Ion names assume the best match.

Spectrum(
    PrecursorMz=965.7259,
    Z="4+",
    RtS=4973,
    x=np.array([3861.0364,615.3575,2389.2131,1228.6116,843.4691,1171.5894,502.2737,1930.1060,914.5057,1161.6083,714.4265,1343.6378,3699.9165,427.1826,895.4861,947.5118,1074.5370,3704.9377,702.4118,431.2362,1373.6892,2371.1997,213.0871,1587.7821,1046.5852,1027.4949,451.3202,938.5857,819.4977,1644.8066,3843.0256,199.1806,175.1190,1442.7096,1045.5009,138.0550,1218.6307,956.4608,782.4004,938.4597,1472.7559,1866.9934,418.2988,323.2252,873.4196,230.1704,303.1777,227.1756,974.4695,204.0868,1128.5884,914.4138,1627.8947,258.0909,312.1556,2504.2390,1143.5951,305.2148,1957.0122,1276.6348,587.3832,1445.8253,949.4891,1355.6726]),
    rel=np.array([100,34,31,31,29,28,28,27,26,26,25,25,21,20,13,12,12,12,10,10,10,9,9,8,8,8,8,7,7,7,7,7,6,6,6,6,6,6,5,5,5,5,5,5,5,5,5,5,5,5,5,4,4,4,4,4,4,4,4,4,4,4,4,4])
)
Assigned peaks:
* 175.1190 = y1
* 303.1777 = y2
* 431.2362 = y3
* 502.2737 = y4
* 615.3575 = y5
* 714.4265 = y6
* 843.4691 = y7
* 914.5057 = y8
* 1074.5370 = y9
* 1171.5894 = y10
* 1228.6116 = y11
* 1343.6378 = y12
* 1442.7096 = y13
* 2389.2131 = y20
* 2504.2390 = y21
* 227.1756 = b2
* 873.4196 = b8
* 974.4695 = b9
* 1045.5009 = b10
* 2371.1997 = y20-18
* 956.4608 = b9-18
* 1027.4949 = b10-18
* 199.1806 = a2
* 213.0871 = int. PD
* 258.0909 = int. PC[Carbamidomethyl]
* 312.1556 = int. PDV
* 427.1826 = int. PDVD
* 587.3832 = int. PGK[TMTpro]
* 702.4118 = int. DPGK[TMTpro]
* 305.2148 = whole tag
Shortlist: {"LLEDSSLDTAPDVDPGK[TMTpro]DSSAVDGPC[Carbamidomethyl]AEVLAQQR": "99%"}
PTMs: a TMTpro tag on K17 and carbamidomethylation on C26
Precursor error: -0.2 ppm
Explained intensity: 53%
Cleavages seen: 19 of 33
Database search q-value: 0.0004
Protein match: RAS protein activator like 1 (Rasal1, D3ZHY9)
Species: Rattus norvegicus

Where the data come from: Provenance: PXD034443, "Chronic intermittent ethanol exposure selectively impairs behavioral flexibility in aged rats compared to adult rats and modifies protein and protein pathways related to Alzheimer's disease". The sample originates from Rattus norvegicus. The sample: material: hippocampus; time: young adult (8 weeks old at start); tmt mix: ethanol gavage and water gavage rats; fraction: 6. Protein digestion was performed with trypsin. Analysis was carried out on Q Exactive HF.